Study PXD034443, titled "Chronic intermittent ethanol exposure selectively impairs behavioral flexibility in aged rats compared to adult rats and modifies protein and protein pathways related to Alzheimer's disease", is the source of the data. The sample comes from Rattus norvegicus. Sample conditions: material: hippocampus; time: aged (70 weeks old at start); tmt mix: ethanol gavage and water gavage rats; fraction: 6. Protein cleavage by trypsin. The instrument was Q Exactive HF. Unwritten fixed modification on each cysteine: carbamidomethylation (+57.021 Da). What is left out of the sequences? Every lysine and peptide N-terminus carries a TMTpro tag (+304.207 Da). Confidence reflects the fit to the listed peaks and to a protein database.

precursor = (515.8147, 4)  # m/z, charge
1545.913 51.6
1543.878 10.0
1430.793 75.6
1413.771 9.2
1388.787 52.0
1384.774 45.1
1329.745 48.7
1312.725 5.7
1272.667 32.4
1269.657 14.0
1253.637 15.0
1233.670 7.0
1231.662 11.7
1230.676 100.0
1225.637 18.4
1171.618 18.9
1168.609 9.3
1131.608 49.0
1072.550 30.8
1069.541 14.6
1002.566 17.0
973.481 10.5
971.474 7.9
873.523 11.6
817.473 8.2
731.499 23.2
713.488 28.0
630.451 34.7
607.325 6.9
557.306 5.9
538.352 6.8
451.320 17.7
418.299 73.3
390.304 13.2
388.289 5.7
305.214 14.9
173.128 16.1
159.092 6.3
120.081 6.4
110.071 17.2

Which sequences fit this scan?
IVITVVEEHERK
Confidence: very strong
Alternatives: none found

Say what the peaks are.
mz,ion
110.071,Imm-H
305.214,cleaved tag
390.304,a1
418.299,b1
451.320,y1
557.306,y6-H2O 2+
607.325,y7-NH3 2+
630.451,b3
713.488,b4-H2O
731.499,b4
873.523,y4
1002.566,y5
1131.608,y6
1230.676,y7
1312.725,y8-NH3
1329.745,y8
1413.771,y9-NH3
1430.793,y9
1543.878,y10